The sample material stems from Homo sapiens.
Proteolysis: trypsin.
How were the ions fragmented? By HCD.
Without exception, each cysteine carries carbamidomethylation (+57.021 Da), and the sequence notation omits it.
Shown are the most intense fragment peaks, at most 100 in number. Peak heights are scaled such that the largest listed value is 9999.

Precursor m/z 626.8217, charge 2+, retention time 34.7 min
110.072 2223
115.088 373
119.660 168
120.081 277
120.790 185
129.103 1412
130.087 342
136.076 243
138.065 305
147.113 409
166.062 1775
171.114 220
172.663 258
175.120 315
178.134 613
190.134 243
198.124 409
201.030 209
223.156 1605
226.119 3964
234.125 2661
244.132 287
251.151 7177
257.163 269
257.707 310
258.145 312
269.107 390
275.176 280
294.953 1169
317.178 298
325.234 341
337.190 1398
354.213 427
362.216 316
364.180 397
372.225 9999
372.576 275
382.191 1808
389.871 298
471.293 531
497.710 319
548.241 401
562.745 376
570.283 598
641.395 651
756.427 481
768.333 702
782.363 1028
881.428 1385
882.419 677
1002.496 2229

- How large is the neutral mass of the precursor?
  1251.629 Da, the result of (m/z minus 1.00728) times 2.

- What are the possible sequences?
  LHMDN(+0.98)GLVPQK (very high, 99%)

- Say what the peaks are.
  147.113 is y1; 275.176 is y2; 372.225 is y3; 471.293 is y4; 641.395 is y6; 756.427 is y7; 1002.496 is y9; 570.283 is y10^2; 251.151 is b2; 382.191 is b3; 782.363 is b7; 881.428 is b8; 129.103 is y1-H2O; 130.087 is y1-NH3; 257.163 is y2-H2O; 258.145 is y2-NH3; 354.213 is y3-H2O; 364.180 is b3-H2O; 223.156 is a2; 171.114 is int(GL); 198.124 is int(PQ-CO); 226.119 is int(PQ); 269.107 is int(HM); 110.072 is imm(H)

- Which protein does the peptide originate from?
  Biotin--protein ligase (HLCS, P50747), residues 5 to 15.